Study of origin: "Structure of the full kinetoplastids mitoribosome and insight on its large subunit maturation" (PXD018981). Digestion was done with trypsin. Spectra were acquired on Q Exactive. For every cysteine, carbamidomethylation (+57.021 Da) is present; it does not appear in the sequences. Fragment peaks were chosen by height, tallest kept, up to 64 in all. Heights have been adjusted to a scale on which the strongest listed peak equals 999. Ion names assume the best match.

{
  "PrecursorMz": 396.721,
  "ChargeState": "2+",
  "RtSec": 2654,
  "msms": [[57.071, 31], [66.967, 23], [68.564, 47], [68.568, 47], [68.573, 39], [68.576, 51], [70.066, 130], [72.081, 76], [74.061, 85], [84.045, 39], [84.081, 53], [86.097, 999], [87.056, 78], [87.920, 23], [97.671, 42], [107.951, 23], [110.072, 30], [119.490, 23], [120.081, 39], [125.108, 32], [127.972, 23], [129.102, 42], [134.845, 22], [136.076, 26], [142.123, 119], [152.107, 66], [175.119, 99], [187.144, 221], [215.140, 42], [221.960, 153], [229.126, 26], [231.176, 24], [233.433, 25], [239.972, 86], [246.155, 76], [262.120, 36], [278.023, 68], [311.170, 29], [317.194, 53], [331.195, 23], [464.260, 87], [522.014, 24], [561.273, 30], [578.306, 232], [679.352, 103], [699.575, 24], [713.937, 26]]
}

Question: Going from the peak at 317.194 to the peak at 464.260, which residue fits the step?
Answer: The separation is 147.066, consistent with phenylalanine (F) at residue mass 147.068.

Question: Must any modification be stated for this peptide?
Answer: No.

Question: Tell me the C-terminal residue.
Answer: R, arginine.

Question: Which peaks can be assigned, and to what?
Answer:
175.119  y1 +R
246.155  y2 +A
317.194  y3 +A
464.260  y4 +F
578.306  y5 +N
679.352  y6 +T
215.140  b2 +LT
229.126  y2-17
561.273  y5-17
311.170  b3-18
187.144  a2
262.120  int NF
74.061  imm(T)
86.097  imm(L/I)
87.056  imm(N)
120.081  imm(F)

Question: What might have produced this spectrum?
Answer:
1. LTNFAAR (firm)

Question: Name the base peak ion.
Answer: m/z 86.097 is assigned as imm(L/I), that is, the immonium ion of leucine or isoleucine.

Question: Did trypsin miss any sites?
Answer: Missed sites: 0.

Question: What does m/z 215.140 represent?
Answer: The annotation at m/z 215.140 is b2, which stands for the first 2 residues (LT), charge 1+.

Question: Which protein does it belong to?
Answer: Treble clef zinc finger domain-containing protein (LtaPh_1803400, A0A640KEX0, Leishmania tarentolae), residues 56 to 62.